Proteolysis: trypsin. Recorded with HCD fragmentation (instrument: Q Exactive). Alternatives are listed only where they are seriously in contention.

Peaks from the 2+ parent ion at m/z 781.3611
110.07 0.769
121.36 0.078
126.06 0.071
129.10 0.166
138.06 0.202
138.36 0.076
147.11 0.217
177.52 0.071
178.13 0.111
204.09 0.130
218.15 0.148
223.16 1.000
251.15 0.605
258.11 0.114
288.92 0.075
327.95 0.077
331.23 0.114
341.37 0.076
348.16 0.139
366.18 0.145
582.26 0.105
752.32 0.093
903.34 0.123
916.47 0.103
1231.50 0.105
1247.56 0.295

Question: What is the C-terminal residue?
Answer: Residue: lysine (K).

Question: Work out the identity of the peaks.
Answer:
y1+ +K 147.11
y2+ +A 218.15
y3+ +I 331.23
b2+ +HI 251.15
b3+ +D 366.18
b5+ +TD 582.26
b8+ +M(+15.99)SS 903.34
b11+ +AQE 1231.50
y1-H2O+ 129.10
y9-CH4SO+ 916.47
b3-H2O+ 348.16
b7-CH4SO+ 752.32
a2+ 223.16
QE internal 258.11
H immonium 110.07

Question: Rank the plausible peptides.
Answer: HIDTDM(+15.99)SSAQEIAK [almost certain, 99%]

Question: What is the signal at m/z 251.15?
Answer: The peak at m/z 251.15 is b2+: the first 2 residues (HI), charge 1+.